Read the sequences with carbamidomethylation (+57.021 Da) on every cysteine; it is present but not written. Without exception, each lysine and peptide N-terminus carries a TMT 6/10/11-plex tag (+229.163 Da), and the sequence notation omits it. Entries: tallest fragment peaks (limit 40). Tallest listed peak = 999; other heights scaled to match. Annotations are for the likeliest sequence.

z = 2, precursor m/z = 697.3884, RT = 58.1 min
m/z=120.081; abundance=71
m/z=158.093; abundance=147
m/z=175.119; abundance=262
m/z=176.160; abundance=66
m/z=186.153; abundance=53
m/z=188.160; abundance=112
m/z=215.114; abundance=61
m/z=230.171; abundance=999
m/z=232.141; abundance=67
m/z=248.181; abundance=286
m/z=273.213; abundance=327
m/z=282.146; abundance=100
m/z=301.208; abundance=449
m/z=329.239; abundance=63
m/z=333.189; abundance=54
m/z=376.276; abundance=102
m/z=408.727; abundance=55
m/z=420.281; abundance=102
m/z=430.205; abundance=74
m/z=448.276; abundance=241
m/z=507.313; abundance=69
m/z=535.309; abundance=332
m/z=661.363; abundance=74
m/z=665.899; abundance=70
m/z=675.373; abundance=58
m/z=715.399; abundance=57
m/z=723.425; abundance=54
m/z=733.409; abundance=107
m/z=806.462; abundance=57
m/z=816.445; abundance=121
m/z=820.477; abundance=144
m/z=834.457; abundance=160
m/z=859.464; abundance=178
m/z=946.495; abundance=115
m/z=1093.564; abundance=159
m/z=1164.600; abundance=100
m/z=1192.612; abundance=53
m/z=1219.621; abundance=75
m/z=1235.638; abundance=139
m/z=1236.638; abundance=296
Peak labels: 175.119 [y1]; 232.141 [y2]; 333.189 [y3]; 661.363 [y6]; 859.464 [y8]; 946.495 [y9]; 1093.564 [y10]; 301.208 [b1]; 448.276 [b2]; 535.309 [b3]; 733.409 [b5]; 834.457 [b6]; 158.093 [y1-NH3]; 215.114 [y2-NH3]; 430.205 [y4-NH3]; 715.399 [b5-H2O]; 816.445 [b6-H2O]; 273.213 [a1]; 420.281 [a2]; 507.313 [a3]; 806.462 [a6]; 120.081 [Imm-F]; 230.171 [intact tag]
Ranking:
#1 AFSPTTINTGR | 99%
Formula: C58[13C]4H101N16[15N]O19
Monoisotopic mass: 1392.7564 Da
Mass error: +4.2 ppm
Share of listed intensity explained: 70%
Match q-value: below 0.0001
Protein: Protein transport protein Sec61 subunit alpha isoform 2 (Sec61a2, Q9JLR1)
Organism: Mus musculus
Measured neutral mass: 1392.762 Da

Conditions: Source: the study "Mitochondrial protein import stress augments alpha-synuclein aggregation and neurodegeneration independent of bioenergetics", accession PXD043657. The analysed material came from Mus musculus. Experimental condition: material: spinal cord, Triton X-100 insoluble fraction; extract: 0.5% Triton X-100 insoluble fraction. Proteolysis: trypsin. Measured on Orbitrap Fusion Lumos.